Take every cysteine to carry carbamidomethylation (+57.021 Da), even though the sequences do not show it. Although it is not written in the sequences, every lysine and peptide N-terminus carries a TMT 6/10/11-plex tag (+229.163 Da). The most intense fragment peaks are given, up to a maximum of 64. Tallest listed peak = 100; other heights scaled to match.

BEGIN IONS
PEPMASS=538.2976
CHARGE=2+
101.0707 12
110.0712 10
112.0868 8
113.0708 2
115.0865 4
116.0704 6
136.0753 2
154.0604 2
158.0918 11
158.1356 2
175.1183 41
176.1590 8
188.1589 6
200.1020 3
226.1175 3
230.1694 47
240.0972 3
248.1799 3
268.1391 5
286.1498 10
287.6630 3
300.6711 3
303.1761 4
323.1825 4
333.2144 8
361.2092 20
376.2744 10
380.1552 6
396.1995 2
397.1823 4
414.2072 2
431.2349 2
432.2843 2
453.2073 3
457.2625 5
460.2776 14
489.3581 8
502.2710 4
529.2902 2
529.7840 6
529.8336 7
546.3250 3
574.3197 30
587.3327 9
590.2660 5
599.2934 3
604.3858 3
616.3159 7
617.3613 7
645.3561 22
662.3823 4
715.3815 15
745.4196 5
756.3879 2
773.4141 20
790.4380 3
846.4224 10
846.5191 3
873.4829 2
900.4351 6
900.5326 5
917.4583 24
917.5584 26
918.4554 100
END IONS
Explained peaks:
175.12,y(1) +R
303.18,y(2) +Q
431.23,y(3) +Q
502.27,y(4) +A
616.32,y(5) +N
715.38,y(6) +V
361.21,b(1) +M
460.28,b(2) +V
574.32,b(3) +N
645.36,b(4) +A
773.41,b(5) +Q
158.09,y(1)-17
286.15,y(2)-17
414.21,y(3)-17
599.29,y(5)-17
756.39,b(5)-17
333.21,a(1)
432.28,a(2)
546.33,a(3)
617.36,a(4)
745.42,a(5)
529.29,parent-18(2+)
529.78,parent-17(2+)
101.07,Q immonium
112.09,R-17 immonium
230.17,tag ion
Match: MVNAQQR (confidence 99%)
Modified residues: only the fixed ones
Elemental formula: C41[13C]4H79N14[15N]O13S
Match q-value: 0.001
Residues whose order the peaks leave open: none

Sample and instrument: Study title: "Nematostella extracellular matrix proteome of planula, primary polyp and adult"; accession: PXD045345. Origin (species): Nematostella vectensis. Recorded for this sample: material: decellularized mesoglea (extracellular matrix). Peptides were generated by digestion with trypsin. The mass spectrometer was Q Exactive.